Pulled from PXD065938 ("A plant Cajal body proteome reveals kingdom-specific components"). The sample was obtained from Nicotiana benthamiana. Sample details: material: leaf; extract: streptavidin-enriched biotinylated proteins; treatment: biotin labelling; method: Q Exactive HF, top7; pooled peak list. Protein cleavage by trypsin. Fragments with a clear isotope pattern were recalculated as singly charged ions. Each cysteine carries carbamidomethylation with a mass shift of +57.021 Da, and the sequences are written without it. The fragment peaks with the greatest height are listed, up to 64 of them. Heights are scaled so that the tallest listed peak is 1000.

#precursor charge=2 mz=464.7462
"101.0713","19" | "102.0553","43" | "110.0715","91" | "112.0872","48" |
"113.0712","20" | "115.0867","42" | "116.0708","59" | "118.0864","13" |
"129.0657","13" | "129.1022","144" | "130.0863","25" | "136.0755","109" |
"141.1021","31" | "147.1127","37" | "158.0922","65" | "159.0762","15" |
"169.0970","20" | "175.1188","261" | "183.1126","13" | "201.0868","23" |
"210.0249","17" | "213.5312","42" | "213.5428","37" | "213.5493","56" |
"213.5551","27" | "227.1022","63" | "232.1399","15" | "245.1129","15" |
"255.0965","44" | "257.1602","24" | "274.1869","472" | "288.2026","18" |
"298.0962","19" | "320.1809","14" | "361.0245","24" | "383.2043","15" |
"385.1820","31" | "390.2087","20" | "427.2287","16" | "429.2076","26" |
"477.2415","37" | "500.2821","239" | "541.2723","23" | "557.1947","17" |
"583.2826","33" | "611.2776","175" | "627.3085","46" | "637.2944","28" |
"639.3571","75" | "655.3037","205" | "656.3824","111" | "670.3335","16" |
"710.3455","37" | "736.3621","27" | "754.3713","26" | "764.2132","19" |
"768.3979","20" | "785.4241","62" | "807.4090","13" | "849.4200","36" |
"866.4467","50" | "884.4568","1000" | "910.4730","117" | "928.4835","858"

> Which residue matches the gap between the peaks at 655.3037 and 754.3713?
The gap is 99.0676, which matches valine (V), residue mass 99.0684.

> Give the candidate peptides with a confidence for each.
[+42.0106]-TERPEVR
Posterior probability: 85%

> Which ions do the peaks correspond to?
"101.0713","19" ? | "102.0553","43" imm E | "110.0715","91" ? | "112.0872","48" imm R-NH3 |
"113.0712","20" ? | "115.0867","42" ? | "116.0708","59" a1 | "118.0864","13" ? |
"129.0657","13" ? | "129.1022","144" ? | "130.0863","25" ? | "136.0755","109" ? |
"141.1021","31" ? | "147.1127","37" ? | "158.0922","65" y1-NH3 | "159.0762","15" ? |
"169.0970","20" ? | "175.1188","261" y1 | "183.1126","13" ? | "201.0868","23" ? |
"210.0249","17" ? | "213.5312","42" ? | "213.5428","37" ? | "213.5493","56" ? |
"213.5551","27" ? | "227.1022","63" ? | "232.1399","15" ? | "245.1129","15" a2 |
"255.0965","44" b2-H2O | "257.1602","24" y2-NH3 | "274.1869","472" y2 | "288.2026","18" ? |
"298.0962","19" ? | "320.1809","14" y5-NH3++ | "361.0245","24" ? | "383.2043","15" internal ERP |
"385.1820","31" ? | "390.2087","20" ? | "427.2287","16" ? | "429.2076","26" b3 |
"477.2415","37" ? | "500.2821","239" y4 | "541.2723","23" ? | "557.1947","17" ? |
"583.2826","33" ? | "611.2776","175" ? | "627.3085","46" a5 | "637.2944","28" b5-H2O |
"639.3571","75" y5-NH3 | "655.3037","205" b5 | "656.3824","111" y5 | "670.3335","16" ? |
"710.3455","37" ? | "736.3621","27" b6-H2O | "754.3713","26" b6 | "764.2132","19" ? |
"768.3979","20" y6-NH3 | "785.4241","62" y6 | "807.4090","13" ? | "849.4200","36" ? |
"866.4467","50" ? | "884.4568","1000" ? | "910.4730","117" ? | "928.4835","858" parent

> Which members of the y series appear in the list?
y1, y2, y4, y5 and y6.

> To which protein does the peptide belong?
60S ribosomal protein L24-like (LOC104235770, A0A1U7XLQ7, Nicotiana sylvestris), residues 98 to 104; the same sequence is also encoded elsewhere (other genes: 3).

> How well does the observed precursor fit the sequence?
That is an error of +0.5 ppm, since the calculated m/z is 464.7460.

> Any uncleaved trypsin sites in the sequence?
Missed cleavages: none.